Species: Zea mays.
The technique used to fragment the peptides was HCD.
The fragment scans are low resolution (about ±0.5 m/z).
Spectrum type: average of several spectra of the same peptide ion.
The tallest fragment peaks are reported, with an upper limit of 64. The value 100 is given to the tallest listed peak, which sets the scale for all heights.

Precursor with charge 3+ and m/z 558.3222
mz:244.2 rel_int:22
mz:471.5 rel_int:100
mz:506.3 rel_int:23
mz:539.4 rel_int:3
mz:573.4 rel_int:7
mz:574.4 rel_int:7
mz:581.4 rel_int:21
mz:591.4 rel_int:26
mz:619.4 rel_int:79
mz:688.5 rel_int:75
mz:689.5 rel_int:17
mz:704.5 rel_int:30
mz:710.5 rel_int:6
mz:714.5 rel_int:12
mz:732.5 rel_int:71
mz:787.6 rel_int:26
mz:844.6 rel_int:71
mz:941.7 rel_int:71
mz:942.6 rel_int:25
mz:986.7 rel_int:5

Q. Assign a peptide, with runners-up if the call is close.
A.
1) KDDFLLPGVVEVTIK [confident, 99%]

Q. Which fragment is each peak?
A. {"b2": 244.2, "y9^2": 471.5, "b4": 506.3, "a5": 591.4, "b5": 619.4, "y6": 688.5, "y6+i": 689.5, "a6": 704.5, "b6-H2O": 714.5, "b6": 732.5, "y7": 787.6, "y8": 844.6, "y9": 941.7, "y9+i": 942.6}

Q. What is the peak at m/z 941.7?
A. The identity of the m/z 941.7 peak is y9: the last 9 residues (PGVVEVTIK), charge 1+.

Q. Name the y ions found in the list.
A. y6, y7, y8 and y9.

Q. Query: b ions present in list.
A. b2, b4, b5 and b6.